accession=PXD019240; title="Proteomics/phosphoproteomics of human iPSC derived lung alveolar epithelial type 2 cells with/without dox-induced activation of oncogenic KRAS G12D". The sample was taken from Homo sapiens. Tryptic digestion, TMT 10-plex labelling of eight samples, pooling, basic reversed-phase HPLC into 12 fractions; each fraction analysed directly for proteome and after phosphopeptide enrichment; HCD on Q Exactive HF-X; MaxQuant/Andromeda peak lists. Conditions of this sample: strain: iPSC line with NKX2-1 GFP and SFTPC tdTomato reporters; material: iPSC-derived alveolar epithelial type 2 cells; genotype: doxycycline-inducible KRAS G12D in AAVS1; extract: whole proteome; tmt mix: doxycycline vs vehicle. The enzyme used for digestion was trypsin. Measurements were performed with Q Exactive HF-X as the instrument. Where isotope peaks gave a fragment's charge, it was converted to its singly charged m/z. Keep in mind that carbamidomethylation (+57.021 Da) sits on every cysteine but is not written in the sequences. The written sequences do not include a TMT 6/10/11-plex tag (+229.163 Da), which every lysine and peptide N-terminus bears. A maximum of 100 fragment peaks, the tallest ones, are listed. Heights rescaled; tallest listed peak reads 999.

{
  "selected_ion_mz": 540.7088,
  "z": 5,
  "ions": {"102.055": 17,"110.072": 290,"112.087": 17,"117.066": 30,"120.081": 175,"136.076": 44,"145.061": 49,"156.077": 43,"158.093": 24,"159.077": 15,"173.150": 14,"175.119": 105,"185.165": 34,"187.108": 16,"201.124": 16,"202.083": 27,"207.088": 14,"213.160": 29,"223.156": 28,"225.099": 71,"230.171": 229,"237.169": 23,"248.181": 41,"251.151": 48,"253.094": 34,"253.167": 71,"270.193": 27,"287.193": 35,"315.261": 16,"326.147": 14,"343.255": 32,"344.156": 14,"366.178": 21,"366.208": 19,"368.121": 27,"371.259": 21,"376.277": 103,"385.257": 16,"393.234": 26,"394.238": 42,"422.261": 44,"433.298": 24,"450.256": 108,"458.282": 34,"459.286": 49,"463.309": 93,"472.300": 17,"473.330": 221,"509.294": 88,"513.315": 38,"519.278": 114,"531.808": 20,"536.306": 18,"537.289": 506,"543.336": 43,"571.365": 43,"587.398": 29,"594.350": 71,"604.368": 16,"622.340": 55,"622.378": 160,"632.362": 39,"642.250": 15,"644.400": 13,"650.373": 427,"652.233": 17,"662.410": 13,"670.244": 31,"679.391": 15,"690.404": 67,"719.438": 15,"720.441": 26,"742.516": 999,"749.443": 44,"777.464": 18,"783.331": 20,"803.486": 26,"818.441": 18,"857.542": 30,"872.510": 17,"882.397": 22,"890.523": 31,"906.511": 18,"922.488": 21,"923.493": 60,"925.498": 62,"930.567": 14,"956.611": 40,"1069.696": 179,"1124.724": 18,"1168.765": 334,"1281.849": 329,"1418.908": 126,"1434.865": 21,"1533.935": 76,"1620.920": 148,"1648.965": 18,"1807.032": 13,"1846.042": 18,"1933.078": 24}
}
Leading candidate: GYSLVSGGTDN(deam)HLVLVDLRPK
P(correct): 98%
Modified residues: deamidation on N11 | Calculated monoisotopic mass: 2698.5060 Da | Share of listed intensity explained: 72% | Protein match: Serine hydroxymethyltransferase, mitochondrial (SHMT2, P34897) | Protein positions: 369-389 | Measured neutral mass: 2698.508 Da | Residues the ladder does not order: S6-G7, G8-T9, L18-R19
Peak assignments:
* 110.072 = H immonium
* 112.087 = R-17 immonium
* 117.066 = int. SG-28
* 136.076 = Y immonium
* 145.061 = int. SG
* 159.077 = int. GT
* 185.165 = int. LV-28
* 187.108 = int. VS
* 201.124 = int. SL
* 202.083 = int. SGG
* 213.160 = int. LV
* 223.156 = int. HL-28
* 225.099 = int. N(deam)H-28
* 230.171 = intact tag
* 237.169 = y2^2+
* 251.151 = int. HL
* 253.094 = int. N(deam)H
* 270.193 = int. LR
* 287.193 = b1
* 366.178 = int. N(deam)HL
* 368.121 = int. DN(deam)H
* 376.277 = y1
* 422.261 = a2
* 450.256 = b2
* 473.330 = y2
* 509.294 = a3
* 519.278 = b3-18
* 537.289 = b3
* 622.378 = a4
* 632.362 = b4-18
* 650.373 = b4
* 742.516 = y4
* 749.443 = b5
* 857.542 = y5
* 956.611 = y6
* 1069.696 = y7
* 1168.765 = y8
* 1281.849 = y9
* 1418.908 = y10
* 1533.935 = y11
* 1648.965 = y12
* 1807.032 = y14
* 1846.042 = y15-18
* 1933.078 = y16-18